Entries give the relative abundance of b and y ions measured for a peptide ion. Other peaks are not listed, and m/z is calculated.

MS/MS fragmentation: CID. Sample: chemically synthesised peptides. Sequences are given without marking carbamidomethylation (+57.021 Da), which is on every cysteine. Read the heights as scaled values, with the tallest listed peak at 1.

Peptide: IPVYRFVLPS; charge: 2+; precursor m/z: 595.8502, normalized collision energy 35
203.103   0.35 (y2)
211.144   0.03 (b2)
310.213   0.01 (b3)
315.192   0.01 (b5²⁺)
316.187   0.13 (y3)
415.255   0.01 (y4)
438.261   0.08 (b7²⁺)
441.248   0.01 (y7²⁺)
473.276   0.01 (b4)
490.782   0.01 (y8²⁺)
494.803   0.05 (b8²⁺)
539.308   0.38 (y9²⁺)
543.329   0.06 (b9²⁺)
562.324   0.01 (y5)
629.377   0.02 (b5)
718.425   0.03 (y6)
776.445   0.01 (b6)
875.514   0.48 (b7)
881.488   0.08 (y7)
980.556   0.12 (y8)
988.598   1.00 (b8)
1077.609   0.04 (y9)
1085.651   0.01 (b9)

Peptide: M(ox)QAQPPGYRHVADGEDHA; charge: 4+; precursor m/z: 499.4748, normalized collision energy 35
227.114   0.05 (y2)
236.095   0.01 (y4²⁺)
264.606   0.01 (y5²⁺)
276.101   0.15 (b2)
317.470   0.01 (y9³⁺)
322.120   0.01 (y6²⁺)
342.141   0.07 (y3)
347.138   0.07 (b3)
369.504   0.01 (y10³⁺)
394.854   0.06 (b10³⁺)
407.172   0.07 (y8²⁺)
427.877   0.24 (b11³⁺)
442.866   0.04 (y12³⁺)
451.556   0.46 (b12³⁺)
471.183   0.07 (y4)
475.197   0.43 (b4)
475.216   0.43 (y13³⁺)
489.898   0.36 (b13³⁺)
507.567   1.00 (y14³⁺)
523.248   0.01 (b9²⁺)
528.205   0.17 (y5)
551.919   0.09 (b15³⁺)
553.752   0.02 (y10²⁺)
572.250   0.04 (b5)
573.933   0.45 (y16³⁺)
591.777   0.46 (b10²⁺)
635.284   0.04 (y11²⁺)
635.948   0.04 (b17³⁺)
641.311   0.04 (b11²⁺)
643.232   0.35 (y6)
663.795   0.15 (y12²⁺)
676.830   0.02 (b12²⁺)
712.321   0.34 (y13²⁺)
714.269   0.22 (y7)
726.324   0.02 (b7)
734.344   0.01 (b13²⁺)
760.847   0.49 (y14²⁺)
762.854   0.02 (b14²⁺)
813.337   0.01 (y8)
824.877   0.01 (y15²⁺)
827.376   0.01 (b15²⁺)
860.395   0.01 (y16²⁺)
884.889   0.01 (b16²⁺)
889.387   0.01 (b8)
950.396   0.01 (y9)
1045.488   0.01 (b9)

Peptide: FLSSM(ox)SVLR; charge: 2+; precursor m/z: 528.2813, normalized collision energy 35
175.119   0.03 (y1)
237.655   0.01 (y4²⁺)
261.160   0.22 (b2)
288.203   0.04 (y2)
311.173   0.01 (y5²⁺)
348.192   0.04 (b3)
354.689   0.01 (y6²⁺)
387.271   0.02 (y3)
398.205   0.05 (y7²⁺)
435.224   0.01 (b4)
454.747   0.04 (y8²⁺)
474.303   0.07 (y4)
582.259   0.02 (b5)
621.339   0.05 (y5)
669.291   0.01 (b6)
708.371   0.10 (y6)
768.360   0.02 (b7)
795.403   1.00 (y7)
881.444   0.03 (b8)
908.487   0.02 (y8)

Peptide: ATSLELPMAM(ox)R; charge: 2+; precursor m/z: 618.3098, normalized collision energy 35
173.092   0.01 (b2)
175.119   0.01 (y1)
260.124   0.02 (b3)
311.146   0.02 (y5²⁺)
322.154   0.03 (y2)
367.688   0.01 (y6²⁺)
373.208   0.07 (b4)
393.191   0.04 (y3)
432.209   0.05 (y7²⁺)
488.751   0.08 (y8²⁺)
502.251   0.38 (b5)
524.232   0.08 (y4)
532.267   0.50 (y9²⁺)
582.791   0.09 (y10²⁺)
621.285   0.04 (y5)
712.388   0.03 (b7)
734.369   1.00 (y6)
843.428   0.03 (b8)
863.411   0.76 (y7)
914.465   0.03 (b9)
976.495   0.10 (y8)
1061.501   0.09 (b10)
1063.527   0.13 (y9)

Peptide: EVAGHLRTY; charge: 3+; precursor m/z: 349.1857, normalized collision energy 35
182.081   0.01 (y1)
220.119   0.01 (y3²⁺)
229.118   0.01 (b2)
276.661   0.01 (y4²⁺)
283.129   0.03 (y2)
304.164   0.01 (b6²⁺)
357.177   0.01 (b4)
373.701   1.00 (y6²⁺)
382.214   0.01 (b7²⁺)
409.219   0.79 (y7²⁺)
432.738   0.01 (b8²⁺)
439.230   0.01 (y3)
458.754   0.01 (y8²⁺)
494.236   0.01 (b5)
552.314   0.01 (y4)
607.320   0.01 (b6)
746.394   0.01 (y6)

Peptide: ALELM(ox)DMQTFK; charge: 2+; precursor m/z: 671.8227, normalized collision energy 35
294.181   0.18 (y2)
314.171   0.32 (b3)
385.181   0.05 (y6²⁺)
395.229   0.60 (y3)
427.255   0.21 (b4)
458.699   0.07 (y7²⁺)
515.241   0.14 (y8²⁺)
523.287   0.40 (y4)
574.291   0.26 (b5)
579.762   0.56 (y9²⁺)
636.304   0.15 (y10²⁺)
654.328   0.52 (y5)
689.317   0.10 (b6)
769.355   0.71 (y6)
820.358   0.19 (b7)
916.390   1.00 (y7)
948.417   0.40 (b8)
1029.474   0.86 (y8)
1049.464   0.26 (b9)
1158.517   0.37 (y9)
1196.533   0.37 (b10)

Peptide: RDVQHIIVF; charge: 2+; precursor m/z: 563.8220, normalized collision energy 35
166.086   0.04 (y1)
250.135   0.01 (b4²⁺)
265.155   0.07 (y2)
272.135   0.01 (b2)
318.664   0.13 (b5²⁺)
371.204   0.13 (b3)
375.206   0.52 (b6²⁺)
378.239   0.02 (y3)
428.258   0.01 (y7²⁺)
431.748   0.93 (b7²⁺)
481.283   1.00 (b8²⁺)
485.771   0.01 (y8²⁺)
491.323   0.03 (y4)
499.262   0.05 (b4)
628.382   0.02 (y5)
636.321   0.10 (b5)
749.405   0.14 (b6)
756.440   0.01 (y6)
855.509   0.01 (y7)
862.489   0.13 (b7)
961.558   0.05 (b8)
970.536   0.01 (y8)

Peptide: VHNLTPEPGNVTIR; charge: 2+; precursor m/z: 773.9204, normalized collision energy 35
237.135   0.07 (b2)
288.203   0.01 (y2)
351.178   0.08 (b3)
389.251   0.02 (y3)
443.243   0.01 (y8²⁺)
464.262   0.11 (b4)
473.243   0.01 (b9²⁺)
488.319   0.01 (y4)
491.769   0.01 (y9²⁺)
530.265   0.03 (b10²⁺)
542.293   0.01 (y10²⁺)
565.309   0.32 (b5)
598.835   0.01 (y11²⁺)
602.362   0.01 (y5)
630.323   0.01 (b12²⁺)
655.857   0.01 (y12²⁺)
659.383   0.01 (y6)
662.362   0.01 (b6)
686.865   0.01 (b13²⁺)
724.386   0.08 (y13²⁺)
756.436   0.31 (y7)
791.405   0.04 (b7)
885.479   0.02 (y8)
888.457   0.01 (b8)
945.479   0.01 (b9)
982.532   1.00 (y9)
1059.522   0.01 (b10)
1083.579   0.29 (y10)
1158.590   0.02 (b11)
1196.663   0.07 (y11)
1310.706   0.18 (y12)
1372.722   0.02 (b13)

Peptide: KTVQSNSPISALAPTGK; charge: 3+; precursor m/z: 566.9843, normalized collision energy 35
201.621   0.01 (y4²⁺)
204.134   0.01 (y2)
229.142   0.01 (b4²⁺)
230.150   0.01 (b2)
237.140   0.01 (y5²⁺)
293.682   0.03 (y6²⁺)
305.182   0.01 (y3)
329.200   0.07 (y7²⁺)
329.218   0.07 (b3)
329.680   0.07 (b6²⁺)
372.716   0.37 (y8²⁺)
373.196   0.37 (b7²⁺)
402.235   0.75 (y4)
421.722   0.21 (b8²⁺)
429.258   0.01 (y9²⁺)
457.277   0.05 (b4)
473.272   0.97 (y5)
477.785   0.23 (y10²⁺)
478.264   0.50 (b9²⁺)
521.301   0.01 (y11²⁺)
521.780   0.32 (b10²⁺)
544.309   0.02 (b5)
557.299   0.49 (b11²⁺)
578.322   0.01 (y12²⁺)
586.356   1.00 (y6)
613.841   0.48 (b12²⁺)
621.838   0.06 (y13²⁺)
649.359   0.69 (b13²⁺)
657.393   0.34 (y7)
658.352   0.15 (b6)
685.867   0.03 (y14²⁺)
697.886   0.01 (b14²⁺)
735.402   0.01 (y15²⁺)
744.425   0.79 (y8)
745.384   0.44 (b7)
748.409   0.03 (b15²⁺)
776.920   0.03 (b16²⁺)
785.925   0.01 (y16²⁺)
842.437   0.01 (b8)
857.509   0.05 (y9)
954.562   0.03 (y10)
955.521   0.25 (b9)
1041.594   0.01 (y11)
1042.553   0.02 (b10)
1113.590   0.02 (b11)
1242.669   0.01 (y13)